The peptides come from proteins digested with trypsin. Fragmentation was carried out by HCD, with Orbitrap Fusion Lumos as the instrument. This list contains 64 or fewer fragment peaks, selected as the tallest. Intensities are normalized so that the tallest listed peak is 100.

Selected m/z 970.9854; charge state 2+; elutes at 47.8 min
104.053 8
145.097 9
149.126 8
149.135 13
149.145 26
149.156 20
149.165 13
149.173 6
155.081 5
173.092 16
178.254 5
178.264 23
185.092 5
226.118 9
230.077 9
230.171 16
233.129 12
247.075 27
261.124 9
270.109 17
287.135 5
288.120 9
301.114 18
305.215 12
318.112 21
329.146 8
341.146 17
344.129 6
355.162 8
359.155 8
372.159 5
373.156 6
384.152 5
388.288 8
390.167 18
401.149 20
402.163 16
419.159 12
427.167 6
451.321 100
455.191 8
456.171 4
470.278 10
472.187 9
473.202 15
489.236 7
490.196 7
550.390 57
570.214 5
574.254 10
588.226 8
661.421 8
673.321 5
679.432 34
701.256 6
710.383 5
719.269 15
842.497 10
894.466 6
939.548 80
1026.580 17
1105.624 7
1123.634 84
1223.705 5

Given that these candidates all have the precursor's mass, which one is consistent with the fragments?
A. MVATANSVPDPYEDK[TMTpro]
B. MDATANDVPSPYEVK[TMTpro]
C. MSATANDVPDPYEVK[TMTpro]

B, peptide MDATANDVPSPYEVK[TMTpro]. Matches among the b and y ions: 1 for A, 12 for B and 5 for C.

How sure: very high
Labelled peaks: 104.053 immonium M | 145.097 int. AT-CO | 155.081 int. AT-H2O | 173.092 int. AT | 185.092 int. PS | 230.077 int. ND | 233.129 int. PY-CO | 247.075 b2 | 261.124 int. PY | 270.109 int. DAT-H2O | 287.135 int. TAN | 288.120 int. DAT | 301.114 int. AND | 305.215 whole tag | 318.112 b3 | 329.146 int. NDV | 359.155 int. DATA | 372.159 int. PYE-H2O | 390.167 int. PYE | 401.149 b4-H2O | 402.163 int. TAND | 419.159 b4 | 451.321 y1 | 472.187 b5-H2O | 489.236 int. PYEV | 490.196 b5 | 550.390 y2 | 574.254 int. PSPYE | 661.421 y3-H2O | 673.321 int. PSPYEV | 679.432 y3 | 701.256 b7-H2O | 719.269 b7 | 842.497 y4 | 939.548 y5 | 1026.580 y6 | 1105.624 y7-H2O | 1123.634 y7